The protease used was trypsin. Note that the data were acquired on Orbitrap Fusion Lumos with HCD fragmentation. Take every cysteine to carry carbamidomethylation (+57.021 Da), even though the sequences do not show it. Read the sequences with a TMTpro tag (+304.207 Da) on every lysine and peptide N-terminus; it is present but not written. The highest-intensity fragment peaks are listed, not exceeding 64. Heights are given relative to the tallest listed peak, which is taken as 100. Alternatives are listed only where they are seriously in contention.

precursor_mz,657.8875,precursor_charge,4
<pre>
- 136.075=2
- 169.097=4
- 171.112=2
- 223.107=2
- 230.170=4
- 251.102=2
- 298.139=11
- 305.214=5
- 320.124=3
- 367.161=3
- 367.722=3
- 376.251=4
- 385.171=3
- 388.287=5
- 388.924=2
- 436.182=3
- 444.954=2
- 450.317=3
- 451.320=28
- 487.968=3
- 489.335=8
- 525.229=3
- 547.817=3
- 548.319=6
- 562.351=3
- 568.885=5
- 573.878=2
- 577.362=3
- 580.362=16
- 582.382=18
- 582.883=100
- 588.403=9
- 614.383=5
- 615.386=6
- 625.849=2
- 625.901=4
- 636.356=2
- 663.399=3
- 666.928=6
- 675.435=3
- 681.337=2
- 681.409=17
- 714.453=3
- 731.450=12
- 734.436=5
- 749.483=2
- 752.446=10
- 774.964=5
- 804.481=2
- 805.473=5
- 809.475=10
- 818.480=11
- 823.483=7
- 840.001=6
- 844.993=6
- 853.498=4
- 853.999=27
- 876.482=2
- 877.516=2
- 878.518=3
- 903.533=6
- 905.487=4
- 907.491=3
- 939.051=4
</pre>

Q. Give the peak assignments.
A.
int(PA): 169.10
int(AV): 171.11
int(PAE): 298.14
whole tag: 305.21
y4-H2O++: 367.72
b1+: 376.25
int(PAES): 385.17
y1+: 451.32
b2+: 489.34
y2-H2O+: 562.35
b6-H2O++: 573.88
int(SGK): 577.36
y2+: 580.36
b6++: 582.88
b3+: 588.40
y3-H2O+: 663.40
b8++: 666.93
b4+: 675.44
y3+: 681.41
b9++: 731.45
y4-H2O+: 734.44
y4+: 752.45
b10++: 774.96
y5-H2O+: 805.47
b11-H2O++: 809.48
b11++: 818.48
y5+: 823.48
b12-H2O++: 844.99
b12++: 854.00
b13++: 903.53
b14++: 939.05

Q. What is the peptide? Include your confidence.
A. ALVSGKPAESSAVAATEK - high

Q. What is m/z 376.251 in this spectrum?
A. m/z 376.251 corresponds to b1+, i.e. the first residue (A), charge 1+.